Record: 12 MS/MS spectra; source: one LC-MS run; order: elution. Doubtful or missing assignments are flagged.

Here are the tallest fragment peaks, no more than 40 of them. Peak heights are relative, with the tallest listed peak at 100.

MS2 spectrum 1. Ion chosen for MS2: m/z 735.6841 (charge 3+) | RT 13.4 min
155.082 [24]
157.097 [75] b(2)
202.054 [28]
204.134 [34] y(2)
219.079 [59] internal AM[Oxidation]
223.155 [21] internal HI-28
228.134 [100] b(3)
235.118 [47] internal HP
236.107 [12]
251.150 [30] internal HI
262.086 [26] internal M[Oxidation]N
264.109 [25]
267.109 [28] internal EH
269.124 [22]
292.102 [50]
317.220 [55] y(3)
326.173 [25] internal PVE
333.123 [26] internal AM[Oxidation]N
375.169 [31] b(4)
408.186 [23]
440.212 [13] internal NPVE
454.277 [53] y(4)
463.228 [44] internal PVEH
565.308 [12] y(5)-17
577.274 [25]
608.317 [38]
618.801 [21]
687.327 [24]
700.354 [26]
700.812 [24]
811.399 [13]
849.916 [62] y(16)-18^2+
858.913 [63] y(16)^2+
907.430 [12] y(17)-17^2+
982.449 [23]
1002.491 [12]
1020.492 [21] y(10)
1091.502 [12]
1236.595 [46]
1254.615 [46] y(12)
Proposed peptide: GVAM[Oxidation]NPVEHPHGGGNH[Oxidation]QHIGK 0.35

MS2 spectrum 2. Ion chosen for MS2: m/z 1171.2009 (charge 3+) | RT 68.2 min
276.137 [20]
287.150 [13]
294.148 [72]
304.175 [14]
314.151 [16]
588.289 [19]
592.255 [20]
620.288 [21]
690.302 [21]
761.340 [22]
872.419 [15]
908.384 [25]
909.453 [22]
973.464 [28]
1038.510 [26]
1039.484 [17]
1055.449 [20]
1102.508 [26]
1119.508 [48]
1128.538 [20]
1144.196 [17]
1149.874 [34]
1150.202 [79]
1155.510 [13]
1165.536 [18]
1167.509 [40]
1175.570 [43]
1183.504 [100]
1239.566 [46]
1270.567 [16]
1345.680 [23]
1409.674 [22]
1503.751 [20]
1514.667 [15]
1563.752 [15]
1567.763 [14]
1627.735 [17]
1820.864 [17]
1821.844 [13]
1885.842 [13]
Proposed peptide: unknown

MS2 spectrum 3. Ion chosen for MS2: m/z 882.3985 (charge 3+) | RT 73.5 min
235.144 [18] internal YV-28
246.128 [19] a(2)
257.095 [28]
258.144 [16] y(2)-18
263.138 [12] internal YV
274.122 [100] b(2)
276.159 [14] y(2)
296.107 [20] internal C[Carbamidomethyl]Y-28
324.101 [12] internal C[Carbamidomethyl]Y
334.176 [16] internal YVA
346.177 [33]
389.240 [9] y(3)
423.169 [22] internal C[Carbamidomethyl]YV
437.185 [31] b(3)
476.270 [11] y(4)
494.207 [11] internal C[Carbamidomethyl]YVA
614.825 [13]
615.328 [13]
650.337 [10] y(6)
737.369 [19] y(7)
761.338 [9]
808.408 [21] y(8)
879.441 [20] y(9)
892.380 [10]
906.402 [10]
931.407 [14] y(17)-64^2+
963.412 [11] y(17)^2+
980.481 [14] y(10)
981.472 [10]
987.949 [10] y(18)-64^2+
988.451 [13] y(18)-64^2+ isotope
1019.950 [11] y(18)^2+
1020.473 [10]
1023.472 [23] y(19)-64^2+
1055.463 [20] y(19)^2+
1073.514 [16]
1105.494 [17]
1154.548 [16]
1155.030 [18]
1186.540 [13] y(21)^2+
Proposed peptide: LC[Carbamidomethyl]YVALDFEQEM[Oxidation]QTAASSSSLEK and a sodium ion in place of a proton (+21.982 Da), position not fixed by the fragments 0.90

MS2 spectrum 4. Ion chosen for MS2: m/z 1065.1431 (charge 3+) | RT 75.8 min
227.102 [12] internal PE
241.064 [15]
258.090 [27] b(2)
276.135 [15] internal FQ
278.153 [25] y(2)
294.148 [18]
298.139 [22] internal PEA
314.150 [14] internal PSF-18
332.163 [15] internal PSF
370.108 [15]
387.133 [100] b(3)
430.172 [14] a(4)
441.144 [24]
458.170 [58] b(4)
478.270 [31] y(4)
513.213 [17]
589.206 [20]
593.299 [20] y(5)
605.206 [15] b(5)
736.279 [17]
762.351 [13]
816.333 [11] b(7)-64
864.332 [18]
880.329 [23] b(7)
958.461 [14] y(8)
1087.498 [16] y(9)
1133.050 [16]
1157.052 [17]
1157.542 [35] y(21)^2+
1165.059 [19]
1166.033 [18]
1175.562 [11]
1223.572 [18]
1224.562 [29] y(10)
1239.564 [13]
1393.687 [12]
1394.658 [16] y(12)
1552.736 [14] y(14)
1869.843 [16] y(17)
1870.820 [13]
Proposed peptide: C[Carbamidomethyl]PEAM[Oxidation]FQPSFLGMESAGIHETTYN[Deamidated]SIMK 0.95
Modified residues: carbamidomethylation on C1, oxidation on M5 and deamidation on N24; Formula: C138H209N33O46S4; Cleavages seen: 14 of 27

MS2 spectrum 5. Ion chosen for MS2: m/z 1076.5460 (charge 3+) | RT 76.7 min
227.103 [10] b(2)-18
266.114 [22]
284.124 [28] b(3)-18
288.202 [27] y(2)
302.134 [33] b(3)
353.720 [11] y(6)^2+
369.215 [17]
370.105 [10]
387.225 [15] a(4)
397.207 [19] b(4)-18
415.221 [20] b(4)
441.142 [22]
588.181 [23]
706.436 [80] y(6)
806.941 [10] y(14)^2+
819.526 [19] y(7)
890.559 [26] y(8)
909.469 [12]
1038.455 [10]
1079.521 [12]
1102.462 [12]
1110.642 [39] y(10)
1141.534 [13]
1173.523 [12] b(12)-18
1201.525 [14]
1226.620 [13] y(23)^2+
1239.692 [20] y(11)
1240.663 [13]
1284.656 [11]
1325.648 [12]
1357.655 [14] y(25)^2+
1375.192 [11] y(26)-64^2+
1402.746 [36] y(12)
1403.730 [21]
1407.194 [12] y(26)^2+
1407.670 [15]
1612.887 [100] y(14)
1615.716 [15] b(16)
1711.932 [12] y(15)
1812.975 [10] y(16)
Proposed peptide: [Acetyl]-TTGIVM[Oxidation]DSGDGVSHTVPIYEGYALPHAILR 0.35

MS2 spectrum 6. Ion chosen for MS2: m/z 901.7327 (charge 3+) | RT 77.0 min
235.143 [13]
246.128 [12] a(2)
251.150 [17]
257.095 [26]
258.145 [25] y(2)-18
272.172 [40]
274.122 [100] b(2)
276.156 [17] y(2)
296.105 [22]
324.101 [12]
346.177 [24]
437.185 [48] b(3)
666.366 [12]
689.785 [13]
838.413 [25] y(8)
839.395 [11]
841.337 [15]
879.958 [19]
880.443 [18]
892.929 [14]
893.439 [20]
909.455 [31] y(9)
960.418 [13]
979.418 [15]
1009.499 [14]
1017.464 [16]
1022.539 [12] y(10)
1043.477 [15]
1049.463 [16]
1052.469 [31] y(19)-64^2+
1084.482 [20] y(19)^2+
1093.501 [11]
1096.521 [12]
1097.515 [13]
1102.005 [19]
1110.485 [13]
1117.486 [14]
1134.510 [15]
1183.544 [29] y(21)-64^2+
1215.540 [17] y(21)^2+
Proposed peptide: LC[Carbamidomethyl]YVALDFEQEM[Oxidation]QIASTSSSLEK + a calcium ion in place of two protons (+37.947 Da) (site open) 0.40

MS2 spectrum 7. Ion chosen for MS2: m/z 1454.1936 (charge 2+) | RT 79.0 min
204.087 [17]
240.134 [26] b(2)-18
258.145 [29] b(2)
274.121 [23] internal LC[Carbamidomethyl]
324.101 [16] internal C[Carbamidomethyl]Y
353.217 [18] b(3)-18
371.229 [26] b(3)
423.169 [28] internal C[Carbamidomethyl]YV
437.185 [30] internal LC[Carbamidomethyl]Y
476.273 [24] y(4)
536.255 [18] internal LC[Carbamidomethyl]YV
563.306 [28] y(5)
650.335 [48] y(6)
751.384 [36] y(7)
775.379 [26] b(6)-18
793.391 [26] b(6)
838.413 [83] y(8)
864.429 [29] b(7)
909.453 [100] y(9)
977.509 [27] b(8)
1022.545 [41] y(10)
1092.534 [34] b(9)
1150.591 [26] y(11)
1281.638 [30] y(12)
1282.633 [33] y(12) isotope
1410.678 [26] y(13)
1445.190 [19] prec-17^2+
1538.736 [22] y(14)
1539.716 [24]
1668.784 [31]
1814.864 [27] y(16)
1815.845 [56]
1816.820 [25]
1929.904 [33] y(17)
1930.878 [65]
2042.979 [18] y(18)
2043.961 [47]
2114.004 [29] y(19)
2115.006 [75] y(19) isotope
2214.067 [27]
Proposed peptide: EKLC[Carbamidomethyl]YVALDFEQEMQIASTSSSLEK isolated at M+1 0.55 or EKLC[Carbamidomethyl]YVALDFEQ[Deamidated]EMQIASTSSSLEK 0.35
The 1 Da shift has two readings: isotope or deamidation.
Organism: Dreissena polymorpha

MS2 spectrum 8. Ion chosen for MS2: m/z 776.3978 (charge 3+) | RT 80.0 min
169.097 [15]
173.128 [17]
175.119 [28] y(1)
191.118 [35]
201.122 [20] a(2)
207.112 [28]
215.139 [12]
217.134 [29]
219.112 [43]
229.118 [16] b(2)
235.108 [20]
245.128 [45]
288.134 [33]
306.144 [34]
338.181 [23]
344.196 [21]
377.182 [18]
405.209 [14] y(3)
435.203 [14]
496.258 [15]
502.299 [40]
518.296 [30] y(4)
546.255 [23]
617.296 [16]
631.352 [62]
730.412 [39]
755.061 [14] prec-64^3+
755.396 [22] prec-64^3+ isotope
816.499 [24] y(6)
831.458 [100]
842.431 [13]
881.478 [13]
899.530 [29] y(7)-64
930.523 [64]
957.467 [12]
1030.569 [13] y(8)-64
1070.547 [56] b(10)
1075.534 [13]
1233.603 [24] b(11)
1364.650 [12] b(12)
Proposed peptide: LDLAGRDLTDYMM[Oxidation]K[Carbamidomethyl]ILTER 0.35

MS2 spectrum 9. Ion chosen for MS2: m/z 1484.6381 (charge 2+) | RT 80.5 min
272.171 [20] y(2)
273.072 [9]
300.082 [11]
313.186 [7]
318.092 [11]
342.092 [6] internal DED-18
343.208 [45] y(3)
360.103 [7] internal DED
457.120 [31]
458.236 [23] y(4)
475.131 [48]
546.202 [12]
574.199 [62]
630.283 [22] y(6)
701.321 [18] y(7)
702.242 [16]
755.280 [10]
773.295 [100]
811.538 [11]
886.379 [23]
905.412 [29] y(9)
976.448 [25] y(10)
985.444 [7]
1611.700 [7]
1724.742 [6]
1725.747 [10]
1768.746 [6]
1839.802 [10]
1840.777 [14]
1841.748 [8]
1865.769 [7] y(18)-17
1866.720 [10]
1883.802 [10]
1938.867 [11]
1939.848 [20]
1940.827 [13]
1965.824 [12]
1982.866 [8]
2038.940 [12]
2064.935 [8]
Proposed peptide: C[Carbamidomethyl]DEDVAALVIDNGSGMC[Carbamidomethyl]K[Carbamidomethyl]AGFAGDDAPR 0.15 or C[Carbamidomethyl]DEDVAALVIDNGSGM[Carbamidomethyl]C[Carbamidomethyl]KAGFAGDDAPR 0.10
Positional isomers that this scan does not fully resolve.

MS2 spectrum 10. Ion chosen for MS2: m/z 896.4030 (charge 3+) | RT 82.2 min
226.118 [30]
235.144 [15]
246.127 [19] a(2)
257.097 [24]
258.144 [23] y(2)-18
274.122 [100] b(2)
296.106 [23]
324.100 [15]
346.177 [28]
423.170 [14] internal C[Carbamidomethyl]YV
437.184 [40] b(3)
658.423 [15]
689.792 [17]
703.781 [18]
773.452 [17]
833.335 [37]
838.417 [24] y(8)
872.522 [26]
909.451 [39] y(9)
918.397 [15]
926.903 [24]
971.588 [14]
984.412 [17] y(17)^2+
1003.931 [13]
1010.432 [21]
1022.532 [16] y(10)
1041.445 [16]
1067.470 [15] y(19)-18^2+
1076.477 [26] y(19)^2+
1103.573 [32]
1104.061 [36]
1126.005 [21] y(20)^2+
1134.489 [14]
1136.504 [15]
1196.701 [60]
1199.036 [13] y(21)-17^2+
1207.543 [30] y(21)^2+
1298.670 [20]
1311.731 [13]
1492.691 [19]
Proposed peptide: LC[Carbamidomethyl]YVALDFEQEMQIASTSSSLEK with a calcium ion in place of two protons (+37.947 Da); the site is not settled 0.40

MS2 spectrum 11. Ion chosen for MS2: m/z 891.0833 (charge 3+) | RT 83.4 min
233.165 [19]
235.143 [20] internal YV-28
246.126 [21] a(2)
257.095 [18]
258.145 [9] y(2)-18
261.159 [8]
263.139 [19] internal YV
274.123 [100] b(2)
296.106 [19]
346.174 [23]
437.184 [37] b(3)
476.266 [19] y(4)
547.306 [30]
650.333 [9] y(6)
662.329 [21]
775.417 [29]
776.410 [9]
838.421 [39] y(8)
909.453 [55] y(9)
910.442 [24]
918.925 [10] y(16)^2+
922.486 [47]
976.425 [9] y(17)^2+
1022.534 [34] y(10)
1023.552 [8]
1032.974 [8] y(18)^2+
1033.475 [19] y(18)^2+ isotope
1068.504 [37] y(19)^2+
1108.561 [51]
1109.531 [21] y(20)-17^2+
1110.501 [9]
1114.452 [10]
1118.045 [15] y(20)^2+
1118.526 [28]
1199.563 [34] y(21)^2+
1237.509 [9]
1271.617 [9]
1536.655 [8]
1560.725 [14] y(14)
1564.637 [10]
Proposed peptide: LC[Carbamidomethyl]YVALDFEQEMQIASTSSSLEK plus a sodium ion in place of a proton (+21.982 Da), site not determined 0.90
Organism: Dreissena polymorpha

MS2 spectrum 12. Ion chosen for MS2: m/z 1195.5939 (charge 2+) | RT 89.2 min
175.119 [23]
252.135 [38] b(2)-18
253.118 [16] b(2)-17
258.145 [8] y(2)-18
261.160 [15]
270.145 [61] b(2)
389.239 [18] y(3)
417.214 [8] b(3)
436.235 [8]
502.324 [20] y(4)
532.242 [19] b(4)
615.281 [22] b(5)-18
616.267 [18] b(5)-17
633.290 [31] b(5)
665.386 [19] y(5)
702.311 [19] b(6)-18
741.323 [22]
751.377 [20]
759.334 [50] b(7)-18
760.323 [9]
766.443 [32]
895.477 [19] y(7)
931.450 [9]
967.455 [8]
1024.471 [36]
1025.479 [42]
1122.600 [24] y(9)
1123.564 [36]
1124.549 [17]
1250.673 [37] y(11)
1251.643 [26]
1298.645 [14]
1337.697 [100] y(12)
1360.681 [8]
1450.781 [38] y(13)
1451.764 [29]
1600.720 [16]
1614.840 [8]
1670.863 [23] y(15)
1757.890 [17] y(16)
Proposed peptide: [Acetyl]-INFDTSGYISGANIETYLLEK 0.45

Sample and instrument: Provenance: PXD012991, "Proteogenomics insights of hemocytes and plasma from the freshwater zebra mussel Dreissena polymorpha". The sample was sourced from Dreissena polymorpha. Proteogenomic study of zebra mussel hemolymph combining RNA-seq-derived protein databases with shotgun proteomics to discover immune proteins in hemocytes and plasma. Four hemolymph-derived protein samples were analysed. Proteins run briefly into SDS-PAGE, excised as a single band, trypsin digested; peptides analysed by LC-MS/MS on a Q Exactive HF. Protease for the digest: trypsin.